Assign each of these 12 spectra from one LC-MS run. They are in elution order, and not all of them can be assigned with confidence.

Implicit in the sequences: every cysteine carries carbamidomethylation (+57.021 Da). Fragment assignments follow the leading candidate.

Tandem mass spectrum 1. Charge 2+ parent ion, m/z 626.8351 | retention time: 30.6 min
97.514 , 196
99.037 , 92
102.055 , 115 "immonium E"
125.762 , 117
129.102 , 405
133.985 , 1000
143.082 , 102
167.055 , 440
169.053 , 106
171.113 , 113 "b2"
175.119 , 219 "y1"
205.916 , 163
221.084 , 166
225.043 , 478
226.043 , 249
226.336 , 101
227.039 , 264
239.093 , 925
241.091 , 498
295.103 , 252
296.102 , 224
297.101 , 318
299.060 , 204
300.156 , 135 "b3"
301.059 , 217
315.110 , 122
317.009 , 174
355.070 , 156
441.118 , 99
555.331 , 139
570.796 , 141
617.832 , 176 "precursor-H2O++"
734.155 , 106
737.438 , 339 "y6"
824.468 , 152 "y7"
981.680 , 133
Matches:
1) LGEESPSLHKR | 0.90
Chemical formula: C53H89N17O18; Monoisotopic mass: 1251.6571 Da; Precursor error: -1.2 ppm; Bonds covered: 5 of 10

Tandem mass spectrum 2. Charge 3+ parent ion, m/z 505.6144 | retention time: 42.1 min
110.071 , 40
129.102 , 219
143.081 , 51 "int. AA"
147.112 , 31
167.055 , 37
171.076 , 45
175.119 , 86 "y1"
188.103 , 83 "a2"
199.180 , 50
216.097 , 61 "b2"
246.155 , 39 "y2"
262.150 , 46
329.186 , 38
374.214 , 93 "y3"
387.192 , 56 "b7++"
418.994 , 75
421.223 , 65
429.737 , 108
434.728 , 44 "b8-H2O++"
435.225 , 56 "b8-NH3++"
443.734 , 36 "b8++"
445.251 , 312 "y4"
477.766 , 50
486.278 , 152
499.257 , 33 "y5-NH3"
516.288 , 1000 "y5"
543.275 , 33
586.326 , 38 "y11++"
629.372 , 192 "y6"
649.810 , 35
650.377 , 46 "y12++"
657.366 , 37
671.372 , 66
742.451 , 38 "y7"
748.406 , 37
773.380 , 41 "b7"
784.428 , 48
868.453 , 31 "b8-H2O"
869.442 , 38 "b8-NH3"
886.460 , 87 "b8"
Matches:
1) NTKKEGDLIAAQAR | 0.50
2) NTKKEGDLLAAQAR | 0.50

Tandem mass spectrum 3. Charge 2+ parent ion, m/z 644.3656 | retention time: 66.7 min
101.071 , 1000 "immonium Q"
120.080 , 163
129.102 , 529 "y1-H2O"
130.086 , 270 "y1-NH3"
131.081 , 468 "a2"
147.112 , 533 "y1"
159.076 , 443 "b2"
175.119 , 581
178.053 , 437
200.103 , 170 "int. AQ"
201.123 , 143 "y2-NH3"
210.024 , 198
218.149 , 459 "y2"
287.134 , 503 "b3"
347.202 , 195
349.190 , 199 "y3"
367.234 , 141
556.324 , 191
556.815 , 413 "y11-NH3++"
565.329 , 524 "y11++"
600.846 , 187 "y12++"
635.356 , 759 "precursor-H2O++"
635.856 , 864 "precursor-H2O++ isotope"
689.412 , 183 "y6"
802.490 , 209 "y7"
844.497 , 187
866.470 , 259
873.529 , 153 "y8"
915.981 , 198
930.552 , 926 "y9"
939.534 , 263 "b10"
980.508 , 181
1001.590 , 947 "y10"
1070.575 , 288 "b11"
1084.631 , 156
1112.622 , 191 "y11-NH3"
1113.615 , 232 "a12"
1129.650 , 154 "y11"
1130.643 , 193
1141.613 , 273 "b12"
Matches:
1) SAQAGAIRLAMAK | 0.99
Chemical formula: C54H98N18O16S; Monoisotopic mass: 1286.7129 Da; Precursor error: +2.9 ppm; Bonds covered: 10 of 12

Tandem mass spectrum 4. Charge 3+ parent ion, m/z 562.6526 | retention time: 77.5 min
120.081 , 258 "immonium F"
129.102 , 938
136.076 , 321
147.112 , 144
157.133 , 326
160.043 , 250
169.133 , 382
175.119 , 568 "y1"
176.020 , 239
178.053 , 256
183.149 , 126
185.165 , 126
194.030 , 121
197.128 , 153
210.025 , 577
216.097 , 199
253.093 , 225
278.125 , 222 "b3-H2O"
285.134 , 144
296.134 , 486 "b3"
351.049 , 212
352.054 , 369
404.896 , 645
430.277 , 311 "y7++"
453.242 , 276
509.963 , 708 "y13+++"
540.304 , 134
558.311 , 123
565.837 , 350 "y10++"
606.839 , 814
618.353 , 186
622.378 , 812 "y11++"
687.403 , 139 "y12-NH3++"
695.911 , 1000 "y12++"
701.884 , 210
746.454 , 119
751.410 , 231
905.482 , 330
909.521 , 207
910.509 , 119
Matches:
1) SAHFLGVDKVITSRR | 0.90
Chemical formula: C74H124N24O21; Monoisotopic mass: 1684.9373 Da; Precursor error: -0.8 ppm; Bonds covered: 6 of 14

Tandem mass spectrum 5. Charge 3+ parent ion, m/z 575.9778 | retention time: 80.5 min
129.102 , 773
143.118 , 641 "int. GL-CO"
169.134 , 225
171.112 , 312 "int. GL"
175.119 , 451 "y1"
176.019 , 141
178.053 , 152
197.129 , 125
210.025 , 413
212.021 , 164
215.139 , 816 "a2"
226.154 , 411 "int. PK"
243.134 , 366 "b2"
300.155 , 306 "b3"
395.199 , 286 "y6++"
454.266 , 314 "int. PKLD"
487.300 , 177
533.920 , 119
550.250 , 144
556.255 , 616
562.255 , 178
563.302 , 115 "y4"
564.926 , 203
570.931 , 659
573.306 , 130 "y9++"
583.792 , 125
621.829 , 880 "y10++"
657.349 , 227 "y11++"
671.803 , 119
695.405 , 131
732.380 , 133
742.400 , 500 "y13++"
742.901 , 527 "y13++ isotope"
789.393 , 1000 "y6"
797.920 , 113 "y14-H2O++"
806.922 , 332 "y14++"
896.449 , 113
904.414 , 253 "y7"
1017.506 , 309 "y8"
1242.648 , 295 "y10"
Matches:
1) IEGLAPKLDPEEMKR | 0.99
Chemical formula: C75H128N20O24S; Monoisotopic mass: 1724.9131 Da; Precursor error: -0.9 ppm; Bonds covered: 11 of 14

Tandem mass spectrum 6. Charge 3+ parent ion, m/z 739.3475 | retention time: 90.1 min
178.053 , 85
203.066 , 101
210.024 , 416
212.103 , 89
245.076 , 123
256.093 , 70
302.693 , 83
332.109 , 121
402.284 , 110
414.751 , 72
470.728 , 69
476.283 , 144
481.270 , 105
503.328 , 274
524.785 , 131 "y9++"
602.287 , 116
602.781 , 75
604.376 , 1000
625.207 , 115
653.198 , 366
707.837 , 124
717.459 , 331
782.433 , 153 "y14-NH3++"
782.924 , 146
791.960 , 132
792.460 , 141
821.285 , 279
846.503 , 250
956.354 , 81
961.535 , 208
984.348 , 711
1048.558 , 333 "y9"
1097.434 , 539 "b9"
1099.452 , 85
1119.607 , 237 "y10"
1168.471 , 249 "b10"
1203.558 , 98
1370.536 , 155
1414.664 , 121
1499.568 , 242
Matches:
1) CEECGKVFSAHSALSIHQR | 0.60
2) none of these | 0.40

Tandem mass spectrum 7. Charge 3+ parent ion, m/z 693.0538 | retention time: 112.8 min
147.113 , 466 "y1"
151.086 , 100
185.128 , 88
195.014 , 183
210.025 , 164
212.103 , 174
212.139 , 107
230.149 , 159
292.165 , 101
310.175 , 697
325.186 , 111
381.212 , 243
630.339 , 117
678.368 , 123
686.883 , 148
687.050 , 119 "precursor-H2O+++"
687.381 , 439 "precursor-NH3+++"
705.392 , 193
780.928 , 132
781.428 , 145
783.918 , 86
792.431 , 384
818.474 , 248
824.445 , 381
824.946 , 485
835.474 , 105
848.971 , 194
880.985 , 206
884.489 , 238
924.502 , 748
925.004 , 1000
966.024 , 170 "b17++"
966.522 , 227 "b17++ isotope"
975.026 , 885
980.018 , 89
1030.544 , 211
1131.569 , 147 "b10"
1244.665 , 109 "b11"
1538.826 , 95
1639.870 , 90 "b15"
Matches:
1) TSLSFLNRPDLPNLAYKK | 0.50
2) TSLSFLNRPDLPNLAKYK | 0.10
3) none of these | 0.40

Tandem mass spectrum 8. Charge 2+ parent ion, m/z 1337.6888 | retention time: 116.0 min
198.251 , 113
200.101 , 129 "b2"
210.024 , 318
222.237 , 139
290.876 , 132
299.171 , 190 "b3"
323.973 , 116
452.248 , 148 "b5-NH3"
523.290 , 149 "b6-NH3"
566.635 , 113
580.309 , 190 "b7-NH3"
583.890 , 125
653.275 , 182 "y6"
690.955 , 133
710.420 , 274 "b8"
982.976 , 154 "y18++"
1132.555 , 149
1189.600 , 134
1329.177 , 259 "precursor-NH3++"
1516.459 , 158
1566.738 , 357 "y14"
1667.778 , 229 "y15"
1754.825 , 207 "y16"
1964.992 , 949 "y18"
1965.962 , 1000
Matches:
1) QAVLGAGLPISTPCTTINKVCASGMK | 0.90
Chemical formula: C113H196N32O36S3; Monoisotopic mass: 2673.3652 Da; Precursor error: -0.8 ppm; Bonds covered: 7 of 25

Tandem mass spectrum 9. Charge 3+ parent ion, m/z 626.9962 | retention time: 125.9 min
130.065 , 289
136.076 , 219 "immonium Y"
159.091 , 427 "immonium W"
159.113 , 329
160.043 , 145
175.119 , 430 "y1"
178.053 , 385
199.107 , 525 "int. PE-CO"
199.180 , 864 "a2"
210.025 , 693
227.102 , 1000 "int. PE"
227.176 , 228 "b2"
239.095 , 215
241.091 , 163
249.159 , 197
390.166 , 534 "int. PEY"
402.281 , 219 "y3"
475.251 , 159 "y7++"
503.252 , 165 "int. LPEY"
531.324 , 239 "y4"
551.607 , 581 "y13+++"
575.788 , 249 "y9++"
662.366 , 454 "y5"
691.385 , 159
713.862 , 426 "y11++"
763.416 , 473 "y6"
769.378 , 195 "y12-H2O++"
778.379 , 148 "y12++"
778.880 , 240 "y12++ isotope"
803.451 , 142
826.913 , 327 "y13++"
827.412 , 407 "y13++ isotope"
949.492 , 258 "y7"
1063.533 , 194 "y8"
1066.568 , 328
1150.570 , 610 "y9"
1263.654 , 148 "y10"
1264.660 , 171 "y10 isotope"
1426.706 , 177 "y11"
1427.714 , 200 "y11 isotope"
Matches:
1) ILPEYLSNWTMEKVR | 0.99
Chemical formula: C86H135N21O24S; Monoisotopic mass: 1877.9710 Da; Precursor error: -2.2 ppm; Bonds covered: 12 of 14

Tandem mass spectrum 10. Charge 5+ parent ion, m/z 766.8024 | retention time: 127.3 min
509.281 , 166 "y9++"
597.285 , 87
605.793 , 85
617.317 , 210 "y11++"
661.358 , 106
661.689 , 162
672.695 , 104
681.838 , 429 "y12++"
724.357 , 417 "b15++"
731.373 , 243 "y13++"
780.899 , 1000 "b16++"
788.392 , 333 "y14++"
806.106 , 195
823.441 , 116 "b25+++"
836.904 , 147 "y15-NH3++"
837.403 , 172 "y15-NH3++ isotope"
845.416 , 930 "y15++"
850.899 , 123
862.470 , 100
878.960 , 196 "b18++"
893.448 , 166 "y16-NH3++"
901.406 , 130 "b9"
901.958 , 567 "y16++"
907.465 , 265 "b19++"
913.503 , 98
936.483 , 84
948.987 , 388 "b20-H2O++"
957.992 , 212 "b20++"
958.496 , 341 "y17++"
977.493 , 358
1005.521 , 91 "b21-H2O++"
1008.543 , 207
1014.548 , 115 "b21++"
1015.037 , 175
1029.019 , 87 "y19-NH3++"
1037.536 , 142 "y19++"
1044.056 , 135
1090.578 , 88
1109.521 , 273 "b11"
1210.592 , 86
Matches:
1) MAVAAREGDAHPLGALPVGTLINNVESEPGRGAQYIR | 0.90
Chemical formula: C165H269N51O52S; Monoisotopic mass: 3828.9693 Da; Precursor error: +1.6 ppm; Bonds covered: 14 of 36

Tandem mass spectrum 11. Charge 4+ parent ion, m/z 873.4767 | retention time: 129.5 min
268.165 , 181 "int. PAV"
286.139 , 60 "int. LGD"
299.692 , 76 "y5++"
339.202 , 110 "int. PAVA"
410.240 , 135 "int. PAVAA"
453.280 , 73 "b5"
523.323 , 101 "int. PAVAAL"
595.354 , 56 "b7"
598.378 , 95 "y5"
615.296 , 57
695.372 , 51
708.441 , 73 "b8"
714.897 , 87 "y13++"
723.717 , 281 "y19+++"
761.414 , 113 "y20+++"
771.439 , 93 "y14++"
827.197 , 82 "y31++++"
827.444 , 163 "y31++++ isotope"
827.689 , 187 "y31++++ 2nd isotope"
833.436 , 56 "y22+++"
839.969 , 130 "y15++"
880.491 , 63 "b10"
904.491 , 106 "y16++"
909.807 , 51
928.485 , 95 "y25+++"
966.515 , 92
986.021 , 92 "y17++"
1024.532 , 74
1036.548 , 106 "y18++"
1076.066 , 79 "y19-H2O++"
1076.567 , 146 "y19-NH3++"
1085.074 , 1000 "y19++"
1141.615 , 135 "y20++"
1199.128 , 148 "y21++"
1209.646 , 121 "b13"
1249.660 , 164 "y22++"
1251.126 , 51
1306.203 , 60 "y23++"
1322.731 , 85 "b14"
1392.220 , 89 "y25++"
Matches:
1) GKPAVAALGDLTDLPTYEHIQTALSSKDGRLPR | 0.90
Chemical formula: C153H252N44O49; Monoisotopic mass: 3489.8580 Da; Precursor error: +5.6 ppm; Bonds covered: 16 of 32

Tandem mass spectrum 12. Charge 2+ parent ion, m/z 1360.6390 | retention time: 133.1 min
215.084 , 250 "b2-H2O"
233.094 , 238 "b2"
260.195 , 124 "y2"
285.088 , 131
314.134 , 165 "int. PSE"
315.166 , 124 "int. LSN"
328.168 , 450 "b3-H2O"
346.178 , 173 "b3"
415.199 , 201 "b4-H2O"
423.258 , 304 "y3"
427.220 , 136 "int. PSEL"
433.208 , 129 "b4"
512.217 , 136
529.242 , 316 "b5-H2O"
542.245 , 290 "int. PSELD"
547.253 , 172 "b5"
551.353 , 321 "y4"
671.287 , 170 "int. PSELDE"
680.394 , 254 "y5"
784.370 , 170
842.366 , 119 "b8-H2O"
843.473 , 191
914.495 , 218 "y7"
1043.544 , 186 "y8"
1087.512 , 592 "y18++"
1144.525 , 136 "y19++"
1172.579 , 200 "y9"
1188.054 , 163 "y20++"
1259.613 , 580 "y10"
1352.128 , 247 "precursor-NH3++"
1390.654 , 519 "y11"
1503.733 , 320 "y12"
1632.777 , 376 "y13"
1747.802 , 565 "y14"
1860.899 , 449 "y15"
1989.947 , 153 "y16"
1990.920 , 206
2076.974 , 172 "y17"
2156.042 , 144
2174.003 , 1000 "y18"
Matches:
1) MTLSNPSELDELMSEEAYEKYIK | 0.99
Chemical formula: C118H186N26O43S2; Monoisotopic mass: 2719.2609 Da; Precursor error: +1.0 ppm; Bonds covered: 19 of 22

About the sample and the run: Organisms in this study: Homo sapiens and Mus musculus. The protease used was trypsin. Which instrument? Q Exactive.